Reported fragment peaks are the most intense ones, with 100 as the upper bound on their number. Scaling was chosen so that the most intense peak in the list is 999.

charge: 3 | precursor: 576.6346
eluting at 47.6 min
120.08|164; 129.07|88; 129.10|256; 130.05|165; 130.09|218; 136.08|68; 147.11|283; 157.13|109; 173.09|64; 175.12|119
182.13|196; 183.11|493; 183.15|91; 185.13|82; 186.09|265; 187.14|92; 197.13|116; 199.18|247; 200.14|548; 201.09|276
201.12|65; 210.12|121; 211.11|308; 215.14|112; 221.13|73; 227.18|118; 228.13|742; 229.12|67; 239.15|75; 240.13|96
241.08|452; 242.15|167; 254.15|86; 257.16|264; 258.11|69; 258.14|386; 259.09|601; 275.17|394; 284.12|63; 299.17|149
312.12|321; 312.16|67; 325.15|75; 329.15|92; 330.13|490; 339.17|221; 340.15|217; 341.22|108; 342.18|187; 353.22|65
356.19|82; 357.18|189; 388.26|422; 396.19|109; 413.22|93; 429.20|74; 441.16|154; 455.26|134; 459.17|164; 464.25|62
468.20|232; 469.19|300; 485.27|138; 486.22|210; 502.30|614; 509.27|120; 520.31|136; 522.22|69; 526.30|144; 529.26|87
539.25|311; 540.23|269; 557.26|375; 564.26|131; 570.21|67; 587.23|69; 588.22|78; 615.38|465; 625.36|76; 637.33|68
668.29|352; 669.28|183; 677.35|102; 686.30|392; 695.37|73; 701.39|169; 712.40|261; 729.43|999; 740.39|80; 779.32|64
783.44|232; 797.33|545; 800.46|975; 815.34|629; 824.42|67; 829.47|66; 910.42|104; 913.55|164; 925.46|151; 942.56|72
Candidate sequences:
  QVEEAEELANLNLQK - 99%
Mods: none | Formula: C73H122N20O28 | Theoretical neutral mass: 1726.8737 Da | Precursor error: +4.8 ppm | Cleavages seen: 13 of 14 | Order not shown by the fragments: Q1-V2
Peak labels: 129.10 (y1-H2O) | 130.09 (y1-NH3) | 147.11 (y1) | 157.13 (internal-LA-CO) | 173.09 (internal-EA-CO) | 185.13 (internal-LA) | 186.09 (internal-AN) | 200.14 (a2) | 201.09 (internal-EA) | 201.12 (internal-VE-CO) | 210.12 (b2-H2O) | 211.11 (b2-NH3) | 228.13 (b2) | 229.12 (internal-VE) | 241.08 (internal-EE-H2O) | 242.15 (internal-LQ) | 257.16 (y2-H2O) | 258.14 (y2-NH3) | 259.09 (internal-EE) | 275.17 (y2) | 299.17 (internal-LAN) | 312.12 (internal-EEA-H2O) | 330.13 (internal-EEA) | 339.17 (b3-H2O) | 340.15 (b3-NH3) | 341.22 (internal-LNL) | 342.18 (internal-NLN) | 356.19 (internal-NLQ) | 357.18 (b3) | 388.26 (y3) | 413.22 (internal-ANLN) | 429.20 (internal-VEEA) | 455.26 (internal-NLNL) | 459.17 (internal-EEAE) | 469.19 (b4-NH3) | 485.27 (y4-NH3) | 486.22 (b4) | 502.30 (y4) | 529.26 (a5) | 539.25 (b5-H2O) | 540.23 (b5-NH3) | 557.26 (b5) | 615.38 (y5) | 668.29 (b6-H2O) | 677.35 (y12-H2O++) | 686.30 (b6) | 712.40 (y6-NH3) | 729.43 (y6) | 783.44 (y7-NH3) | 797.33 (b7-H2O) | 800.46 (y7) | 815.34 (b7) | 910.42 (b8-H2O) | 913.55 (y8)

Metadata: The protease used was trypsin. MS2 fragmentation method: HCD.